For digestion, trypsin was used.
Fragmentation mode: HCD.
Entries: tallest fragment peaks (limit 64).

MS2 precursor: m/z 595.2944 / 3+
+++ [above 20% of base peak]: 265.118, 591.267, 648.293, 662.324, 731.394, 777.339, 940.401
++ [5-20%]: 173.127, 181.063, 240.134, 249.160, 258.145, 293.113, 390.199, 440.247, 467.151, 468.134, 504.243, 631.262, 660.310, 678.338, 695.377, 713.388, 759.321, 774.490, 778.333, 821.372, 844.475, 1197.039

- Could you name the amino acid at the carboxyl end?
  Lysine, symbol K.

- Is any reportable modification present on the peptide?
  The answer is no.

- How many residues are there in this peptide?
  16 residues in total.

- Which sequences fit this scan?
  EKLSVSSIYEGSNNEK
How sure: 0.99

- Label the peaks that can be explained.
  * 240.134 = b2-H2O+
* 258.145 = b2+
* 265.118 = int(YE-CO)
* 293.113 = int(YE)
* 390.199 = y3+
* 440.247 = b4-H2O+
* 504.243 = y4+
* 591.267 = y5+
* 631.262 = y6-NH3+
* 648.293 = y6+
* 713.388 = b7-H2O+
* 731.394 = b7+
* 759.321 = y7-H2O+
* 777.339 = y7+
* 778.333 = y7+ M+1
* 844.475 = b8+
* 940.401 = y8+

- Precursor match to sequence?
  Calculated m/z: 595.2951; error: -1.2 ppm.

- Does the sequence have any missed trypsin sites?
  1, located after K2.

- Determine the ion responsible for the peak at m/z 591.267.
  m/z 591.267 corresponds to y5+, i.e. the last 5 residues (SNNEK), charge 1+.